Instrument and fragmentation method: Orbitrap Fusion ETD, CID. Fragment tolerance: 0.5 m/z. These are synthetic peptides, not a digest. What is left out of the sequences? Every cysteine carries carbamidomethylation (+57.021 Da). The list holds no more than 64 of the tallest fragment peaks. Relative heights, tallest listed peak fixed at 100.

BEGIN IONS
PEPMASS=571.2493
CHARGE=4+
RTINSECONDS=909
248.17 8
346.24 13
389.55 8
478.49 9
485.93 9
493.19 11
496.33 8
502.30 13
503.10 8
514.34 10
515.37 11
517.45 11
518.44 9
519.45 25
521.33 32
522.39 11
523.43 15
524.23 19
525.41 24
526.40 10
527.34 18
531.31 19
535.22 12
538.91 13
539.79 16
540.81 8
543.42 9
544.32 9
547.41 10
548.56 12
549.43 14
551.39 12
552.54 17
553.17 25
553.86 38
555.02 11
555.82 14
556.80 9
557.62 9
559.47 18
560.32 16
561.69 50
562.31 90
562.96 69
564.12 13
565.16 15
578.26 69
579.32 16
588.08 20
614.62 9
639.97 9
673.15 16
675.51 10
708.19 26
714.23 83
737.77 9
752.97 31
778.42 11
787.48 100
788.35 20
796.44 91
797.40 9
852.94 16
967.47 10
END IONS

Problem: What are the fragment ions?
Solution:
| m/z | ion |
|---|---|
| 248.17 | y2 |
| 346.24 | y7^2 or y3-17 |
| 389.55 | y8^2 |
| 521.33 | y5 |
| 522.39 | y5 isotope |
| 538.91 | b11^2 |
| 562.96 | y17^3 |
| 578.26 | y6 |
| 579.32 | y6 isotope |
| 639.97 | b13^2 |
| 714.23 | y21^3 |
| 752.97 | b15^2 |
| 778.42 | y8 |
| 787.48 | b16-18^2 |
| 796.44 | b16^2 |
| 852.94 | b17^2 |

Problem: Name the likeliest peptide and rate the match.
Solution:
* AADSDHPSSAHSDPESLGGTDTK (0.99)

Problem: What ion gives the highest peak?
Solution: That's b16-18^2 at m/z 787.48, in other words the first 16 residues (AADSDHPSSAHSDPES), charge 2+ after loss of water.